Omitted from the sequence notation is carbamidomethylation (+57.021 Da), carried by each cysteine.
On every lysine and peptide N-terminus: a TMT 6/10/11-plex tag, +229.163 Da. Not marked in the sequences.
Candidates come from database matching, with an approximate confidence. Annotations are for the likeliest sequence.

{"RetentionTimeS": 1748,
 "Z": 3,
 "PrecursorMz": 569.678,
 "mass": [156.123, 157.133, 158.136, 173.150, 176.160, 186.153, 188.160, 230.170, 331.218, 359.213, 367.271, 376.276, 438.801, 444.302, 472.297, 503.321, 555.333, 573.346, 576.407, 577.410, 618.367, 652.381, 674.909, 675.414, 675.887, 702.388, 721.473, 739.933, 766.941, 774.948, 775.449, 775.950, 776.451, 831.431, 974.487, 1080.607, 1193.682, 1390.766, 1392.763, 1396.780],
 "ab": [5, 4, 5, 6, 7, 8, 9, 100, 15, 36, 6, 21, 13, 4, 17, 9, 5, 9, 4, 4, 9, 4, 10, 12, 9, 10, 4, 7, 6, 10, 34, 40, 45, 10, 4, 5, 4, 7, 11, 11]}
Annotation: 230.170 whole tag | 359.213 b1 | 376.276 y1 | 472.297 b2 | 331.218 a1 | 438.801 y3²⁺ | 675.414 y7²⁺ M+1 | 702.388 b4 | 674.909 y7²⁺ | 831.431 b5 | 618.367 y6²⁺ | 503.321 y4²⁺ | 573.346 b3 | 367.271 y2²⁺ | 555.333 b3-H2O | 444.302 a2 | 974.487 b6
Plausible peptides: {"ELTEEE[Methyl]KK": 0.90}
Modifications: methylation on E6; Chemical formula: C67[13C]12H134N13[15N]3O24; Calculated monoisotopic mass: 1706.0071 Da; Cleavages seen: 7 of 7; From protein: Titin (Ttn, A2ASS6); Organism: Mus musculus

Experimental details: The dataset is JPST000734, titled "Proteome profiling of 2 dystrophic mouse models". The specimen is from Mus musculus. Experimental condition: strain: C57BL/6 background; material: tibialis anterior muscle; health: mixed: healthy and Duchenne muscular dystrophy models; time: 16 weeks of age; multiplexed genotypes: wild type, mdx, mdx52 (3 mice each); fraction: IEF fraction 67. Digest: trypsin. Instrument: Q Exactive, HCD.